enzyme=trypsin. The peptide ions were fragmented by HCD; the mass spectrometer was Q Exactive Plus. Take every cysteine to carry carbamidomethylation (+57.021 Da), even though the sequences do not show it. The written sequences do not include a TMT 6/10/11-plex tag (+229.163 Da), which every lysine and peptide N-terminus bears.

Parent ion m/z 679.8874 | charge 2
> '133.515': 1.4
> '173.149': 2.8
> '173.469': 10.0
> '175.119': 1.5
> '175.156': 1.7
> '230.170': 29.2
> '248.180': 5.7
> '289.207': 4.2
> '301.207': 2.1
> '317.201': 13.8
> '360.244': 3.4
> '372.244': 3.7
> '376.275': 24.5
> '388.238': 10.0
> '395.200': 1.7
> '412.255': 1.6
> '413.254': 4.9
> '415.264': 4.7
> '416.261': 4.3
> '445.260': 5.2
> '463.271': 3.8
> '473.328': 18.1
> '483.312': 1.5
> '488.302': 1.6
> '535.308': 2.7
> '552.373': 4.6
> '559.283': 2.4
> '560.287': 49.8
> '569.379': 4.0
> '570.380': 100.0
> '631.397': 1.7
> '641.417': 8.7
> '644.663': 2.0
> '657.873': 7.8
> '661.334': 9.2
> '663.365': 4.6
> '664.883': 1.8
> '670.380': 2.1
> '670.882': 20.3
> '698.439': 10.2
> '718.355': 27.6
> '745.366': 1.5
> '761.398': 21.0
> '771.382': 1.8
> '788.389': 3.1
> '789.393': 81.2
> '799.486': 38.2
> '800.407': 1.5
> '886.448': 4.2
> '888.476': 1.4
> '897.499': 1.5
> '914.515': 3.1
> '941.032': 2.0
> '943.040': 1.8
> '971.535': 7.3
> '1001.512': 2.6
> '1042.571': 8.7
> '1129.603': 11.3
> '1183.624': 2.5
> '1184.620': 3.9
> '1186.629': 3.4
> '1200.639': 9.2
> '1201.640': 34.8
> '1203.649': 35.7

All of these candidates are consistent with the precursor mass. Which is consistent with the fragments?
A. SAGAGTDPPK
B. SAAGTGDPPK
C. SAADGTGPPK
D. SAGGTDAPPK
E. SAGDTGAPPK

Pick E, SAGDTGAPPK.

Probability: 99%
Identified fragments: [(376.275, "y1"), (473.328, "y2"), (570.380, "y3"), (641.417, "y4"), (698.439, "y5"), (799.486, "y6"), (914.515, "y7"), (971.535, "y8"), (1042.571, "y9"), (317.201, "b1"), (388.238, "b2"), (445.260, "b3"), (560.287, "b4"), (661.334, "b5"), (718.355, "b6"), (789.393, "b7"), (886.448, "b8"), (552.373, "y3-H2O"), (771.382, "b7-H2O"), (289.207, "a1"), (360.244, "a2"), (761.398, "a7"), (670.882, "precursor-H2O^2"), (230.170, "intact tag")]